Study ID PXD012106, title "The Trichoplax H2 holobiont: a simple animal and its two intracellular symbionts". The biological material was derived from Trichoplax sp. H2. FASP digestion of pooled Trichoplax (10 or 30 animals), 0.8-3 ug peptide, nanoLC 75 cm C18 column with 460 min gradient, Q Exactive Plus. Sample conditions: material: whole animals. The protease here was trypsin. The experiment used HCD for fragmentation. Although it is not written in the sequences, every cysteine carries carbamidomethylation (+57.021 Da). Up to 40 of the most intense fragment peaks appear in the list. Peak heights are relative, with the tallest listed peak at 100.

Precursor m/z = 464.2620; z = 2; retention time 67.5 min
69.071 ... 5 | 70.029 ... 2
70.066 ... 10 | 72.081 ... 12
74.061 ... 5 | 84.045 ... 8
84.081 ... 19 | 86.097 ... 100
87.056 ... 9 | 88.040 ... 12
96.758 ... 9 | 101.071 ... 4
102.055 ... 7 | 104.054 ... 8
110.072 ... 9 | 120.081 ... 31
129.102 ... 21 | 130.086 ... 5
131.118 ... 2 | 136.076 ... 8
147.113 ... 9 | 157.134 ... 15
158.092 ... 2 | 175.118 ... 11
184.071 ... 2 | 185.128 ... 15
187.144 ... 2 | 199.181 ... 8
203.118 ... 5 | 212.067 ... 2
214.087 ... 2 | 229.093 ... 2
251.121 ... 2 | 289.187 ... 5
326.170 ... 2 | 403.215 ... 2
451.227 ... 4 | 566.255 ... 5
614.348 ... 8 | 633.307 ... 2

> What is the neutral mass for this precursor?
(m/z − 1.00728) × 2 = 926.509 Da.

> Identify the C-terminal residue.
K, lysine.

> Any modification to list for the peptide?
No modifications to list.

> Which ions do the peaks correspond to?
y1 +K = 147.113, y3 +AA = 289.187, y6 +PEV = 614.348, b2 +IA = 185.128, y1-H2O = 129.102, y1-NH3 = 130.086, a2 = 157.134, int(PEV) = 326.170, imm(P) = 70.066, imm(V) = 72.081, imm(E-H2O) = 84.045, imm(K-NH3) = 84.081, imm(L/I) = 86.097, imm(E) = 102.055

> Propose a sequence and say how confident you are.
IAEPEVAAK (confident, 99%)